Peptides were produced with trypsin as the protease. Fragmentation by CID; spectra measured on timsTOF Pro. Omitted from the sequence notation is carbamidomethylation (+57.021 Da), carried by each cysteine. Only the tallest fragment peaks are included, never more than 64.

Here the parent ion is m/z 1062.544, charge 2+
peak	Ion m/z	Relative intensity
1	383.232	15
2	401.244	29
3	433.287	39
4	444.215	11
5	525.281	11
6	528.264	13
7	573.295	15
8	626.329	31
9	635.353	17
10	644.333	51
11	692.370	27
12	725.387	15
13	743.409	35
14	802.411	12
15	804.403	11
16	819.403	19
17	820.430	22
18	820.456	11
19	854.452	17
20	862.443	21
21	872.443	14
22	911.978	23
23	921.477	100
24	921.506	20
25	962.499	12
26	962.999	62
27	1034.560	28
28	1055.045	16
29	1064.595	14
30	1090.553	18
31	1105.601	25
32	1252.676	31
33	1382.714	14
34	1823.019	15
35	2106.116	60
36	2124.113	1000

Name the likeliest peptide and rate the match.
SLTVGDAVEFAITQGSDGKTK (0.99)

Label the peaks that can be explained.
{"383.232": "b4-H2O", "401.244": "b4", "433.287": "y4", "573.295": "b6", "626.329": "b7-H2O", "635.353": "y6", "644.333": "b7", "692.370": "y7", "725.387": "b8-H2O", "743.409": "b8", "802.411": "y8-H2O", "820.430": "y8", "862.443": "y17 2+", "872.443": "b9", "911.978": "y18 2+", "921.477": "y9", "962.499": "y19 2+", "1034.560": "y10", "1090.553": "b11", "1105.601": "y11", "1252.676": "y12", "2124.113": "precursor"}

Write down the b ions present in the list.
b4, b6, b7, b8, b9 and b11.

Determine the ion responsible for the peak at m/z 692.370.
It is y7 at m/z 692.370: the last 7 residues (GSDGKTK), charge 1+.